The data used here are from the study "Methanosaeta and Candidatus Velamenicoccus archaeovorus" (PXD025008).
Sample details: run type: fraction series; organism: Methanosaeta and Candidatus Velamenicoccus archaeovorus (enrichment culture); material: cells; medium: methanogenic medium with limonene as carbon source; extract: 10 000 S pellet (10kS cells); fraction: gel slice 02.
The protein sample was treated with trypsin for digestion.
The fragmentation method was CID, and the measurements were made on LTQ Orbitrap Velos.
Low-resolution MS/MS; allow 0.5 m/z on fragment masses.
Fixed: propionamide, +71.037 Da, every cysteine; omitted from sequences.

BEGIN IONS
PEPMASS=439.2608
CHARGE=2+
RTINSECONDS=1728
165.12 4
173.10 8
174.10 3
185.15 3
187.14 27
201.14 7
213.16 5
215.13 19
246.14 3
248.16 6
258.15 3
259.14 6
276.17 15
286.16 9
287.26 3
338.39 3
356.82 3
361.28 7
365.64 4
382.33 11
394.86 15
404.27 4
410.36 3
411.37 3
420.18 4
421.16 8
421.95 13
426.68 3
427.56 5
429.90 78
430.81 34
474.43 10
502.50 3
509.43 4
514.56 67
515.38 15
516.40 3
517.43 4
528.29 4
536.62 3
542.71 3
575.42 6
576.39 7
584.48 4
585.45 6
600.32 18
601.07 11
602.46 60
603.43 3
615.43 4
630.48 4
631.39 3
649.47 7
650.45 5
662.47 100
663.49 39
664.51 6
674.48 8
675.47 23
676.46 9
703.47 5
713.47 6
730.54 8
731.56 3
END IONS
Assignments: 361.28 -> y3, 474.43 -> y4, 602.46 -> y5, 730.54 -> y6, 276.17 -> b2, 404.27 -> b3, 517.43 -> b4, 630.48 -> b5, 584.48 -> y5-18, 585.45 -> y5-17, 258.15 -> b2-18, 259.14 -> b2-17, 703.47 -> a6, 429.90 -> p-18(2+), 603.43 -> y5 M+1
Putative peptide: FQQLLTK
Certainty: almost certain
Modifications: none
Calculated monoisotopic mass: 876.5069 Da
Precursor error: +0.2 ppm
Share of listed intensity explained: 28%
Cleavages seen: 5 of 6
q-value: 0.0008
Residues whose order the peaks leave open: T6-K7